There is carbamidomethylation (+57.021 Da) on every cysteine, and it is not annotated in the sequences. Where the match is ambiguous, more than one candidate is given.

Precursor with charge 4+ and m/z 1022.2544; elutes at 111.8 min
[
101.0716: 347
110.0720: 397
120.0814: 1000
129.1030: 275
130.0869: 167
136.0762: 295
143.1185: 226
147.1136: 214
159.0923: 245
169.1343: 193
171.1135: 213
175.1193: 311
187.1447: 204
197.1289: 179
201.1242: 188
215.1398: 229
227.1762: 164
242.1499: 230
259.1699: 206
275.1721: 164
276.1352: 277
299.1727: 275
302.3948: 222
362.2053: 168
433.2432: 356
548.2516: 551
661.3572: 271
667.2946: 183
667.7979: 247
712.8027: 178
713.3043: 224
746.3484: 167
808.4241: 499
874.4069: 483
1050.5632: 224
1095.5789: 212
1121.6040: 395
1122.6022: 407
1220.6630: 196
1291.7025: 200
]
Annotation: {"101.0716": "Imm-Q", "120.0814": "Imm-F", "129.1030": "y1-H2O+", "130.0869": "y1-NH3+", "143.1185": "internal GL-CO", "147.1136": "y1+", "171.1135": "internal GL", "187.1447": "internal LT-CO", "197.1289": "internal LT-H2O", "201.1242": "y2-NH3+", "215.1398": "internal LT", "227.1762": "internal II", "242.1499": "internal IQ", "275.1721": "y3+", "276.1352": "internal QF", "299.1727": "internal IQG", "362.2053": "y4+", "433.2432": "y5+", "548.2516": "b4+", "661.3572": "y7+", "712.8027": "b11++", "713.3043": "b11++ iso1", "746.3484": "b6+", "808.4241": "y8+", "874.4069": "b7+", "1050.5632": "y9+", "1121.6040": "y10+", "1122.6022": "y10+ iso1", "1220.6630": "y11+", "1291.7025": "y12+"}
Leading candidate: ERFDPTQFQDCIIQGLTETGTDLEAVAK[GG]FLDASGAK
Assignment confidence: 90%
Also possible: n/a
Modifications: a diglycine remnant of ubiquitin on K28; Calculated mass: 4084.9688 Da; Matched intensity: 78%; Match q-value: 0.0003; Source protein: eIF5-mimic protein 2 (BZW1, Q7L1Q6); Protein positions: 25-60; Organism: Homo sapiens; Order not shown by the fragments: E1-D4, P5-T6, F8-C11, I12-E24, L30-D31, G34-A35

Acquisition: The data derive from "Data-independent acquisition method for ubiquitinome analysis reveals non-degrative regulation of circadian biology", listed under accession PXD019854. The sample was sourced from Homo sapiens. Lysis in SDC buffer, reduction/alkylation, trypsin/LysC digestion; basic reversed-phase fractionation into 96 fractions concatenated into pools; K-ε-GG antibody diGly enrichment; nanoLC (50 cm C18) on Q Exactive HF-X, DDA Top12 HCD for library. The proteins underwent trypsin digestion. The experiment used HCD for fragmentation.